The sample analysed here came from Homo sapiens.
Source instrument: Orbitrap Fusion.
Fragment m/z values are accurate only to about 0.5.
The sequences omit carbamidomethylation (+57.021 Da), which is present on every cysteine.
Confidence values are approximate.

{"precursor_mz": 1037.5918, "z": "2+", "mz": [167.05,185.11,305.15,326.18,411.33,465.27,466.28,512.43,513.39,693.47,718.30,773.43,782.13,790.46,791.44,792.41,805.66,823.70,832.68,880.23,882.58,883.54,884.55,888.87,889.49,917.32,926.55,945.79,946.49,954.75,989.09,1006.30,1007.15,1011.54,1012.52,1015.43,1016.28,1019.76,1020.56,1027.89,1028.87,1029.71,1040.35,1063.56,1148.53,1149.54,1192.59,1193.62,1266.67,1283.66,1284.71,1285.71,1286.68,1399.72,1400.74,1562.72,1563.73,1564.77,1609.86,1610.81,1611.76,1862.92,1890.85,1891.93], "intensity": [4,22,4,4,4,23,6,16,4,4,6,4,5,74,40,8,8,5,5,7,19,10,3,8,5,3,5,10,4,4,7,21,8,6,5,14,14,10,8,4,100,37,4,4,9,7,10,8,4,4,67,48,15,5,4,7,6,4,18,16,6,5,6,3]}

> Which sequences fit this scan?
AAVGR(+10.01)PLDK(+8.01)HEGALETLLR(+10.01)
Confidence in the match: almost certain, 99%
Runners-up: -

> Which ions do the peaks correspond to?
y1-18 (167.05), y1 (185.11), y3 (411.33), b5 (465.27), b5 13C (466.28), y4 (512.43), y4 13C (513.39), b8-17 (773.43), b8 (790.46), b8 13C (791.44), y14(2+) (805.66), y8 (882.58), y8 13C (883.54), b9 (926.55), b18(2+) (945.79), y9 (1011.54), prec-18(2+) (1028.87), b10 (1063.56), y10 (1148.53), y10 13C (1149.54), b11 (1192.59), b11 13C (1193.62), y11-18 (1266.67), y11 (1284.71), y11 13C (1285.71), y12 (1399.72), y12 13C (1400.74), b15 (1562.72), b15 13C (1563.73), y14 (1609.86), y14 13C (1610.81)